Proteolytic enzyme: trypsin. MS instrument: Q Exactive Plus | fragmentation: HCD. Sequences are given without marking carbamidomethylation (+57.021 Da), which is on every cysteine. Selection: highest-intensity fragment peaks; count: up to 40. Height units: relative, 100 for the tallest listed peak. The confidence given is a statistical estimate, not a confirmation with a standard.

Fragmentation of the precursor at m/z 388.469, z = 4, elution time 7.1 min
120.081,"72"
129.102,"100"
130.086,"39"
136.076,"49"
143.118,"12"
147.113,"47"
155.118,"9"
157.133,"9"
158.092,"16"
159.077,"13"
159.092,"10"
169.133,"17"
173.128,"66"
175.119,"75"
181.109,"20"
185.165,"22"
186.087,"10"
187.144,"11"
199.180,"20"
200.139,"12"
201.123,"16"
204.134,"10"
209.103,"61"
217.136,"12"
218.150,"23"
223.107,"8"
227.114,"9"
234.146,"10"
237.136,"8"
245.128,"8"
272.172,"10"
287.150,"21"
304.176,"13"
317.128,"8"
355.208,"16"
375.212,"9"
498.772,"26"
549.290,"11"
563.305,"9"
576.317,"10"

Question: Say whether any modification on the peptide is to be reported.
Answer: No, nothing to report.

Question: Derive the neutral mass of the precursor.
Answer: (m/z − 1.00728) × 4 = 1549.847 Da.

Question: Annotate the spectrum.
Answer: 120.081 immonium F, 129.102 y1-18, 130.086 y1-17, 147.113 y1, 200.139 y2-18, 201.123 y2-17, 218.150 y2, 287.150 b2-17, 304.176 b2, 355.208 y3, 375.212 b3, 498.772 b9^2, 549.290 b10^2

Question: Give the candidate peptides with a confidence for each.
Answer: FRAPVRPGDTVHAK, 0.99

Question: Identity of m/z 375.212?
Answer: Peak at m/z 375.212, assigned b3: the first 3 residues (FRA), charge 1+.

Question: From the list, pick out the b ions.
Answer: b2, b3, b9 and b10.

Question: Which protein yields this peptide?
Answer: MaoC family dehydratase (E4Q23_06875, A0ABX1TW70, Candidatus Accumulibacter), residues 90 to 103.